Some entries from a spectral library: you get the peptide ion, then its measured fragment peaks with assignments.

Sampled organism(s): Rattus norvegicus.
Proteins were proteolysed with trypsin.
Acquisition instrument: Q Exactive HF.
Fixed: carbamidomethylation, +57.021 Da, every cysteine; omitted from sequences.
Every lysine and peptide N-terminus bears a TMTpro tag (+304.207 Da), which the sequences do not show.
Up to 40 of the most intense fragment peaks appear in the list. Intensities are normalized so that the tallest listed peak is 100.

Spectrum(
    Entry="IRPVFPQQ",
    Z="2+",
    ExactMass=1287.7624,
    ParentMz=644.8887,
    mz=np.array([120.081, 147.076, 226.119, 257.124, 258.108, 355.161, 372.187, 418.298, 507.824, 519.256, 557.373, 715.378, 725.499, 742.525, 753.494, 770.520, 854.449, 871.477, 872.568, 889.594, 900.562, 917.589, 982.560, 984.568, 1000.574, 1003.585, 1056.597, 1059.606, 1086.618, 1110.606, 1114.617, 1114.705, 1127.631, 1131.644, 1141.697, 1155.626, 1158.634, 1160.711, 1271.742, 1288.769]),
    intensity=np.array([5, 4, 11, 2, 3, 5, 13, 3, 6, 3, 5, 2, 2, 6, 9, 4, 2, 2, 3, 22, 9, 14, 2, 5, 7, 5, 3, 3, 3, 16, 11, 12, 90, 100, 8, 4, 13, 11, 7, 72]),
    annotation=["Imm-F", "y1", "", "y2-18", "y2-17", "y3-17", "y3", "b1", "b6^2", "y4", "b2-17", "y6", "", "a4", "b4-17", "b4", "y7-17", "y7", "", "a5", "b5-17", "b5", "", "", "", "", "", "", "", "", "", "", "", "", "", "", "", "", "", "prec"]
)
Estimated confidence: confident